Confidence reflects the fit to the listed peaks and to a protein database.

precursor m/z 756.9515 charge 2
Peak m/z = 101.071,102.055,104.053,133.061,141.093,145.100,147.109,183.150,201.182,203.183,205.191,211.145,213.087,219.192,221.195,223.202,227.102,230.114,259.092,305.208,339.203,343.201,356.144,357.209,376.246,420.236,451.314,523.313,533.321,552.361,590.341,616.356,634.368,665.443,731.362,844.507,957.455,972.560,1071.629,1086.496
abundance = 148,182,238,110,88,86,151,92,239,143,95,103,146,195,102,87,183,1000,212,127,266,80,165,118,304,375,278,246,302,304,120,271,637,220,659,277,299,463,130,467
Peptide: (itraq8)-DITPLQVVLPN
Assignment confidence: 0.99
Monoisotopic mass: 1511.8866 Da; Mass error: +1.2 ppm; Bonds covered: 9 of 10; Protein's organism: Capra hircus; Stretches of unproven order: P4-L5
Explained peaks: 133.061: y1, 230.114: y2, 343.201: y3, 420.236: b1, 533.321: b2, 634.368: b3, 844.507: b5, 972.560: b6, 1071.629: b7, 213.087: y2-NH3, 616.356: b3-H2O, 339.203: int(PLQ), 101.071: immonium Q, 305.208: tag ion

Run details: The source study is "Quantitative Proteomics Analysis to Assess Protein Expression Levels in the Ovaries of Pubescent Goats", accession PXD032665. The sample comes from Capra hircus. Recorded for this sample: strain: Anhui white goat; material: ovary; itraq mix: prepubertal and pubertal ovaries. The peptides result from digestion with trypsin. These spectra were measured on Q Exactive HF.